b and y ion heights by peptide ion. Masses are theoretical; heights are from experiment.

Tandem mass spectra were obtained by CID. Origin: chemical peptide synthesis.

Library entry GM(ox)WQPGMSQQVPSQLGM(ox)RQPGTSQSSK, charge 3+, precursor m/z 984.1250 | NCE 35
- (391.143, 0.02) b3
- (519.202, 0.04) b4
- (640.307, 0.01) y12++
- (791.389, 0.02) y8
- (804.317, 0.03) b7
- (852.920, 0.21) y16++
- (891.349, 0.01) b8
- (902.455, 0.04) y17++
- (966.484, 0.08) y18++
- (1030.513, 0.02) y19++
- (1074.029, 0.08) y20++
- (1075.549, 0.03) y10
- (1080.493, 0.02) b19++
- (1139.549, 0.01) y21++
- (1168.060, 0.01) y22++
- (1208.054, 0.02) b22++
- (1216.586, 1.00) y23++
- (1246.534, 0.05) b11
- (1280.616, 0.04) y24++
- (1373.655, 0.04) y25++

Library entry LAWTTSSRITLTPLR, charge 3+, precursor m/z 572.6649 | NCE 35
- (175.119, 0.02) y1
- (185.128, 0.06) b2
- (243.655, 0.01) y4++
- (288.203, 0.03) y2
- (300.197, 0.01) y5++
- (350.721, 0.02) y6++
- (371.208, 0.09) b3
- (385.256, 0.10) y3
- (407.263, 0.02) y7++
- (452.238, 0.12) b8++
- (472.255, 0.08) b4
- (485.314, 0.07) y8++
- (486.303, 0.20) y4
- (508.780, 0.20) b9++
- (528.830, 0.12) y9++
- (559.304, 0.27) b10++
- (599.388, 0.16) y5
- (615.846, 0.14) b11++
- (622.870, 0.35) y11++
- (660.335, 0.03) b6
- (666.370, 0.11) b12++
- (673.394, 0.40) y12++
- (700.435, 0.22) y6
- (714.896, 0.01) b13++
- (747.367, 0.01) b7
- (766.433, 1.00) y13++
- (771.438, 0.03) b14++
- (801.952, 0.16) y14++
- (813.519, 0.06) y7
- (903.468, 0.05) b8
- (969.620, 0.02) y8
- (1016.552, 0.03) b9
- (1117.600, 0.02) b10

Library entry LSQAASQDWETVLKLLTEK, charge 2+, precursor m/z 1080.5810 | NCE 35
- (377.203, 0.09) y3
- (400.219, 0.03) b4
- (471.256, 0.16) b5
- (490.287, 0.16) y4
- (558.288, 0.03) b6
- (603.371, 0.34) y5
- (680.398, 0.06) y11++
- (686.347, 0.12) b7
- (731.466, 0.44) y6
- (737.911, 0.06) y12++
- (779.399, 0.06) b14++
- (801.374, 0.25) b8
- (835.941, 0.06) b15++
- (844.550, 0.53) y7
- (845.457, 0.22) y14++
- (880.975, 0.41) y15++
- (892.483, 0.12) b16++
- (916.494, 0.53) y16++
- (943.007, 0.28) b17++
- (943.619, 0.16) y8
- (980.523, 0.59) y17++
- (987.453, 0.19) b9
- (1007.528, 0.41) b18++
- (1024.039, 0.38) y18++
- (1044.666, 1.00) y9
- (1116.496, 0.06) b10
- (1173.709, 0.50) y10
- (1217.543, 0.22) b11
- (1316.612, 0.16) b12
- (1359.788, 0.91) y11
- (1429.696, 0.06) b13
- (1474.815, 0.38) y12
- (1557.791, 0.16) b14
- (1602.874, 0.22) y13
- (1670.875, 0.28) b15
- (1689.906, 0.47) y14
- (1760.943, 0.31) y15
- (1783.959, 0.31) b16
- (1831.980, 0.03) y16
- (1885.007, 0.06) b17

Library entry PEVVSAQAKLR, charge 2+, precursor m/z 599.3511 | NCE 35
- (175.119, 0.01) y1
- (227.103, 0.37) b2
- (288.203, 0.07) y2
- (308.200, 0.02) y5++
- (326.171, 0.39) b3
- (387.235, 0.04) y7++
- (416.298, 0.09) y3
- (425.239, 0.15) b4
- (436.769, 0.03) y8++
- (486.303, 0.62) y9++
- (487.335, 0.13) y4
- (512.271, 0.07) b5
- (550.825, 0.15) y10++
- (583.309, 0.04) b6
- (615.394, 0.16) y5
- (686.431, 0.28) y6
- (711.367, 0.05) b7
- (773.463, 1.00) y7
- (782.404, 0.05) b8
- (872.531, 0.65) y8
- (910.499, 0.05) b9
- (971.600, 0.33) y9
- (1023.583, 0.06) b10
- (1100.642, 0.02) y10

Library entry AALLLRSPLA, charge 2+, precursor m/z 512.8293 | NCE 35
- (256.166, 0.28) b3
- (300.192, 0.16) y3
- (369.250, 0.28) b4
- (385.250, 0.04) y7++
- (387.224, 0.24) y4
- (411.763, 0.32) b8++
- (441.792, 0.52) y8++
- (468.305, 1.00) b9++
- (482.334, 0.28) b5
- (543.325, 0.44) y5
- (638.435, 0.48) b6
- (656.409, 0.88) y6
- (725.467, 0.24) b7
- (769.493, 0.36) y7
- (822.520, 0.08) b8
- (882.577, 0.08) y8

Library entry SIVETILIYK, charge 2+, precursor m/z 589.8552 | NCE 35
- (201.123, 0.22) b2
- (300.192, 0.12) b3
- (310.176, 0.16) y2
- (423.260, 0.20) y3
- (429.234, 0.08) b4
- (489.797, 0.47) y8++
- (530.282, 0.05) b5
- (536.344, 0.16) y4
- (643.366, 0.05) b6
- (649.428, 0.12) y5
- (750.476, 0.28) y6
- (756.450, 0.10) b7
- (869.534, 0.09) b8
- (879.519, 0.43) y7
- (978.587, 1.00) y8
- (1032.598, 0.03) b9

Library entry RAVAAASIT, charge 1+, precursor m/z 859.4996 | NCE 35
- (327.214, 0.03) b3
- (398.251, 0.03) b4
- (469.288, 0.07) b5
- (533.293, 0.01) y6
- (540.325, 0.07) b6
- (627.357, 0.23) b7
- (740.441, 1.00) b8